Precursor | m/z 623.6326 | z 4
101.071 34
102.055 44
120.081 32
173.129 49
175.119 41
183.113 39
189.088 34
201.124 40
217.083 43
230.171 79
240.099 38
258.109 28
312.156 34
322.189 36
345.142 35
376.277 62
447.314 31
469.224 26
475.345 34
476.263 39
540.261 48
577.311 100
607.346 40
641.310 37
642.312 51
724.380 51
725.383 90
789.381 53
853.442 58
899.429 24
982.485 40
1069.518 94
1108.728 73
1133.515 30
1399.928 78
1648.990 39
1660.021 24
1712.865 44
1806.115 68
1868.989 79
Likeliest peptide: [TMT6plex]-IK[TMT6plex]K[TMT6plex]NIDQC[Carbamidomethyl]SEIVK[TMT6plex], 0.90
Mods: a TMT 6/10/11-plex tag on the N-terminus, a TMT 6/10/11-plex tag on K2, a TMT 6/10/11-plex tag on K3, carbamidomethylation on C8 and a TMT 6/10/11-plex tag on K13 | Calculated monoisotopic mass: 2490.5015 Da | Error: -0.1 ppm | Matched intensity: 17% | Cleavages seen: 3 of 12 | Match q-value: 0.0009 | Source protein: DNA repair protein RAD50 (RAD50, Q92878) | Observed mass: 2490.501 Da | Order taken from the database: I1-D6, Q7-I11
Fragment annotation: y1 +K[TMT6plex] (376.28), y2 +V (475.35), b6 (1399.93), immonium Q (101.07), immonium E (102.06), tag ion (230.17)

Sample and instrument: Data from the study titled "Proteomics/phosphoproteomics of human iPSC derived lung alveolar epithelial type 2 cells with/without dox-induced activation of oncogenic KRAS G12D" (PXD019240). The sample was sourced from Homo sapiens. The sample: strain: iPSC line with NKX2-1 GFP and SFTPC tdTomato reporters; material: iPSC-derived alveolar epithelial type 2 cells; genotype: doxycycline-inducible KRAS G12D in AAVS1; extract: whole proteome; tmt mix: doxycycline vs vehicle. Cleavage enzyme: trypsin. Run on Q Exactive HF-X. Where isotope peaks gave a fragment's charge, it was converted to its singly charged m/z.